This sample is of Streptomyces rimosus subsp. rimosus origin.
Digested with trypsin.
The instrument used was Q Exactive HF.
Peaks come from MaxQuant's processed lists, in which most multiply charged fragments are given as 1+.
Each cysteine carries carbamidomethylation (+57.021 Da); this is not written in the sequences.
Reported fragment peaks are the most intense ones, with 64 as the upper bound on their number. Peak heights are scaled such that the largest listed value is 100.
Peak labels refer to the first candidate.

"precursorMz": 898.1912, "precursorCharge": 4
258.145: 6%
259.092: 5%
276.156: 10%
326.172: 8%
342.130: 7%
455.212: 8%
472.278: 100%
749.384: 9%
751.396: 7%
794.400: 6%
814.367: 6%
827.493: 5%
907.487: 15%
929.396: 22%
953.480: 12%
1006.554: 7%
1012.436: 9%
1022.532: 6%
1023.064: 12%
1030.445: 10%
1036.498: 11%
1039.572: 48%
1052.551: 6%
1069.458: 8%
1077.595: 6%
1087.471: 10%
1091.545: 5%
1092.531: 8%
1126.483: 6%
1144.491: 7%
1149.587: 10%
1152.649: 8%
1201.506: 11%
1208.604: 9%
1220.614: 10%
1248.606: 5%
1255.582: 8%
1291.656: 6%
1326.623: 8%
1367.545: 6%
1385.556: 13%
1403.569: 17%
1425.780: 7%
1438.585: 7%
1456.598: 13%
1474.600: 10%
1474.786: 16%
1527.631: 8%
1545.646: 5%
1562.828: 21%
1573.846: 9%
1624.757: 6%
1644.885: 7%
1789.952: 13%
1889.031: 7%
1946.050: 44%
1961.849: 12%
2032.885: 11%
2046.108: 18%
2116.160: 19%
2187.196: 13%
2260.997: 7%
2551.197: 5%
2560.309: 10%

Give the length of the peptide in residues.
Number of residues: 37.

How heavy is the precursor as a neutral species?
Using (m/z − 1.00728) × 4, the mass is 3588.736 Da.

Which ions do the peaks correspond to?
y2 +EK: 276.156
y4 +PV: 472.278
y7 +ELI: 827.493
y9 +PD: 1039.572
y10 +L: 1152.649
y12 +CL: 1425.780
y13 +H: 1562.828
y16 +GAV: 1789.952
y17 +V: 1889.031
y18 +G: 1946.050
y19++ +V: 1023.064
y20 +A: 2116.160
y21 +A: 2187.196
y26: 2560.309
b9: 814.367
b10 +D: 929.396
b11 +T: 1030.445
b12 +G: 1087.471
b13 +G: 1144.491
b14 +G: 1201.506
b16 +SD: 1403.569
b17 +A: 1474.600
b18 +A: 1545.646
b28: 2551.197
y2-H2O: 258.145
y9-NH3: 1022.532
y14-NH3: 1644.885
b11-H2O: 1012.436
b12-H2O: 1069.458
b13-H2O: 1126.483
b16-H2O: 1385.556
b17-H2O: 1456.598
b18-H2O: 1527.631
internal-LPD: 326.172
internal-PDE: 342.130
internal-LPDE: 455.212

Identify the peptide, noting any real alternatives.
TTTHTGGGTDTGGGSDAAVGVGAVHCLLPDELIPVEK (almost certain)